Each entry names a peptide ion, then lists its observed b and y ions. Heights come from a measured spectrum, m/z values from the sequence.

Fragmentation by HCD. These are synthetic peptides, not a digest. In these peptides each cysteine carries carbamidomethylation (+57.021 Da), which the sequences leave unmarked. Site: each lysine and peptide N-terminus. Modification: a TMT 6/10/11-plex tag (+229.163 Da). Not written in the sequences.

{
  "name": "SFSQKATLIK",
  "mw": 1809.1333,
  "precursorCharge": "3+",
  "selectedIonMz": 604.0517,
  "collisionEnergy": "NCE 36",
  "mass": [376.28,661.40,604.86,717.94,554.33,518.81,489.36,703.49,747.48,774.53,673.94,602.44,317.20,566.40,464.27,679.36,630.43,551.30,1208.70,1321.79,1107.66],
  "i": [100,87,81,63,60,57,55,53,46,45,44,41,30,25,19,18,17,13,6,6,5],
  "annotation": ["y1","b8 2+","b7 2+","b9 2+","b6 2+","b5 2+","y2","y4","y9 2+","y5","y8 2+","y3","b1","y6 2+","b2","b4","y7 2+","b3","b7","b8","b6"]
}

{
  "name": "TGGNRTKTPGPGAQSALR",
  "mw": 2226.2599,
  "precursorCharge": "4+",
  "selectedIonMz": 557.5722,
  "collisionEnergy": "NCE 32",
  "mass": [175.12,647.36,685.06,476.95,623.68,400.22,551.99,594.67,595.01,425.59,446.27,528.31,574.33,706.41,358.21,509.30,633.02,702.39,756.94],
  "i": [100,100,75,50,50,38,38,38,38,25,25,25,25,25,12,12,12,12,12],
  "annotation": ["y1","b16 3+","b17 3+","b10 3+","b15 3+","y8 2+","b13 3+","b14 3+","y15 3+","b8 3+","y4","b12 3+","y5","y12 2+","b5 2+","b11 3+","y17 3+","y7","y13 2+"]
}

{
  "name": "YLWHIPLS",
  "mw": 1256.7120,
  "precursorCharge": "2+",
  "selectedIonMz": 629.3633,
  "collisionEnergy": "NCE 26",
  "mass": [942.54,316.19,829.46,415.23,471.77,576.84,692.40,520.30,429.27,219.13,506.32,110.07,393.23],
  "i": [100,60,43,34,20,11,8,4,3,2,2,1,1],
  "annotation": ["b5","y3","b4","b4 2+","b5 2+","b7 2+","b3","b6 2+","y4","y2","b2","H immonium","b1"]
}

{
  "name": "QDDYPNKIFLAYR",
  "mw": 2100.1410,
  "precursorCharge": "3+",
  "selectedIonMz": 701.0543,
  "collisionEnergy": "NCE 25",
  "mass": [757.44,588.28,814.95,882.49,964.02,473.26,716.90,675.91,846.97,872.47,790.43,660.35,751.35,358.23,782.46,409.22,522.30,570.36,338.18],
  "i": [100,53,22,15,15,12,9,8,8,8,7,6,6,4,3,2,2,2,1],
  "annotation": ["y10 2+","b3","y11 2+","b11 2+","b12 2+","b2","b8 2+","y9 2+","b10 2+","y12 2+","b9 2+","b7 2+","b4","b1","y6","y3","y4","y7 2+","y2"]
}

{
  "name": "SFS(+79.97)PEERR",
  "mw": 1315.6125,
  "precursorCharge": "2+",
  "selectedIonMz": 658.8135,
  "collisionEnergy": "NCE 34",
  "mass": [175.12,686.36,464.27,317.20,331.22,460.26,571.76,1142.51,857.36,986.41],
  "i": [100,27,19,16,16,16,7,6,4,3],
  "annotation": ["y1","y5","b2","b1","y2","y3","b7 2+","b7","b5","b6"]
}

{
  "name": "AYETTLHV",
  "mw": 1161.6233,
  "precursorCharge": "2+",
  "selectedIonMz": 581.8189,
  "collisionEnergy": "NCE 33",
  "mass": [255.15,908.49,795.41,523.28,694.36,593.31,368.23,301.21,464.27,469.28,570.32,118.09,862.43],
  "i": [100,98,77,36,15,11,7,5,4,2,2,1,1],
  "annotation": ["y2","b6","b5","b7 2+","b4","b3","y3","b1","b2","y4","y5","y1","y7"]
}

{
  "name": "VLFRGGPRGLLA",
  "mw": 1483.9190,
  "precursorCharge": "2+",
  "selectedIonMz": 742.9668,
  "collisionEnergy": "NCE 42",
  "mass": [329.24,442.32,740.44,556.85,698.44,589.39,203.14,585.36,641.90,683.42,956.59,578.85,626.40,1043.61,1156.69,745.49,802.51,430.27,896.54],
  "i": [100,69,36,18,18,17,15,13,10,9,9,7,7,7,7,6,4,3,3],
  "annotation": ["b1","b2","y8","b8 2+","b11 2+","b3","y2","b9 2+","b10 2+","y7","b7","y11 2+","y6","y10","y11","b4","b5","b6 2+","y9"]
}

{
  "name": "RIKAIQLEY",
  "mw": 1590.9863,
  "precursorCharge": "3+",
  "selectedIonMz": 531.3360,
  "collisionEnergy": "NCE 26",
  "mass": [705.96,641.44,584.90,182.08,520.87,311.12,424.21,428.81],
  "i": [100,45,41,31,12,4,2,2],
  "annotation": ["b8 2+","b7 2+","b6 2+","y1","b5 2+","y2","y3","b3 2+"]
}